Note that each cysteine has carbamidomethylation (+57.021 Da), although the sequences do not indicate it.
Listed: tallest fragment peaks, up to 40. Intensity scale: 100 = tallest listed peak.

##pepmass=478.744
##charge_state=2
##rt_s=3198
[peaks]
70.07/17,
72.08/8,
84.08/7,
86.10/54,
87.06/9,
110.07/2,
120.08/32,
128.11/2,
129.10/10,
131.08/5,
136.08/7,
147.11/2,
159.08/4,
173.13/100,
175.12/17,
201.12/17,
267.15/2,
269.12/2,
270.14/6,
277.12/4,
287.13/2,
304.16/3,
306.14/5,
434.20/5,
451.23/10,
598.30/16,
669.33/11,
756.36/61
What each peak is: {"y1 +R": 175.12, "y2 +E": 304.16, "y3 +F": 451.23, "y4 +F": 598.30, "y5 +A": 669.33, "y6 +S": 756.36, "b2 +SL": 201.12, "y2-NH3": 287.13, "y3-NH3": 434.20, "b3-H2O": 270.14, "a2": 173.13, "int. SA-CO": 131.08, "int. SA": 159.08, "int. FE": 277.12, "int. SAF": 306.14, "immonium L/I": 86.10, "immonium F": 120.08}
Suggested sequence: SLSAFFER 0.99
Modifications: none
Share of listed intensity explained: 84%
Precursor neutral mass: 955.473 Da

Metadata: The sample analysed here came from Bos taurus. Conditions of this sample: strain: TBL20 (BL20 infected with Theileria annulata Hissar); material: extracellular vesicles from culture supernatant; treatment: Theileria annulata infection; time: 12 hours conditioning; medium: RPMI with 20% EV-depleted fetal calf serum; extract: ultracentrifugation EV pellet, tryptic digest. Proteins were digested with trypsin. The peptides were measured on Q Exactive.